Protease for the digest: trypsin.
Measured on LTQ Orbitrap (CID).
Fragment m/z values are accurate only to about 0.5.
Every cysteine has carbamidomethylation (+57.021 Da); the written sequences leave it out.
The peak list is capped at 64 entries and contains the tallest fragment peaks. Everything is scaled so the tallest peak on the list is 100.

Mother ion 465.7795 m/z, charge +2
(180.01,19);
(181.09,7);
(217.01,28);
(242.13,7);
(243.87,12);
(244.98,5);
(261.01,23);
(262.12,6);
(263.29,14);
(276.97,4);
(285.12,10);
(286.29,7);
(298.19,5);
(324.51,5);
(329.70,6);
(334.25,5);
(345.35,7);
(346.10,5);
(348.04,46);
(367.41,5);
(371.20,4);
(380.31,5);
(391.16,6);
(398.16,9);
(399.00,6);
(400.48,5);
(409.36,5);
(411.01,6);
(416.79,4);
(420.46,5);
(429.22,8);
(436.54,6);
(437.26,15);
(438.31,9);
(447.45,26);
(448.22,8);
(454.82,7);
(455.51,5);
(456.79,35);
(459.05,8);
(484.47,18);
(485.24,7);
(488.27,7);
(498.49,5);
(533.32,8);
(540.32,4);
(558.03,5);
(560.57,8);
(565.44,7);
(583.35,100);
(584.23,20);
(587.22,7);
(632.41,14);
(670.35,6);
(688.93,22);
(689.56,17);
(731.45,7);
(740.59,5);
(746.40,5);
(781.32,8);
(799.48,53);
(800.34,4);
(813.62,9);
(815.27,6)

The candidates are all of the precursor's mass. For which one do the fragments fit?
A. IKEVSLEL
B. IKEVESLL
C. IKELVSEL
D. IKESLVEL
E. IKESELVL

Candidate C, IKELVSEL. Number of matched b and y ions: 9 for A, 8 for B, 13 for C, 10 for D and 8 for E.

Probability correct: 99%
Peaks accounted for: 261.01 = y2 | 348.04 = y3 | 447.45 = y4 | 689.56 = y6 | 242.13 = b2 | 371.20 = b3 | 484.47 = b4 | 583.35 = b5 | 670.35 = b6 | 799.48 = b7 | 429.22 = y4-H2O | 565.44 = b5-H2O | 456.79 = prec-H2O^2+ | 584.23 = b5 13C | 800.34 = b7 13C